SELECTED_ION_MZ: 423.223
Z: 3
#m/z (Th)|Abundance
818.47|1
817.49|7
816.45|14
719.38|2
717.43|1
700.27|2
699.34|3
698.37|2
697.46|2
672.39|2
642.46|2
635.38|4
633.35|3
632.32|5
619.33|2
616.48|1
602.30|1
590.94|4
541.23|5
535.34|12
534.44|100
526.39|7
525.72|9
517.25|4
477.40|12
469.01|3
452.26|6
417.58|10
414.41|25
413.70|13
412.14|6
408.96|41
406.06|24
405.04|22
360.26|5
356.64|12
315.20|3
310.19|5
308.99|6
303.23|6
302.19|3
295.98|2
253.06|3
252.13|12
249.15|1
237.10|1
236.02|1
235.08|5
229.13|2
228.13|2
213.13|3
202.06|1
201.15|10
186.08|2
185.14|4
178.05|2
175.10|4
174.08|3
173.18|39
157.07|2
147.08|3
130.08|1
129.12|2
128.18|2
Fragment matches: [(173.18, "a2"), (175.10, "y1"), (201.15, "b2"), (303.23, "y2"), (315.20, "b3"), (356.64, "y8+++"), (360.26, "y5++"), (408.96, "y6++"), (417.58, "precursor-H2O+++"), (452.26, "b4"), (477.40, "y7++"), (525.72, "y8-H2O++ or y8-NH3++"), (534.44, "y8++"), (590.94, "y9++"), (816.45, "y6"), (817.49, "y6 M+1")]
Best hit: SINHPPD(cam)FKR
Est. probability: 70%
Other possibilities: other, probability 30%
Precursor neutral mass: 1266.647 Da

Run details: The analysed material came from Saccharomyces cerevisiae. Proteolytic enzyme: trypsin. Which instrument? Orbitrap Fusion. Expect fragment mass errors of up to 0.5 m/z.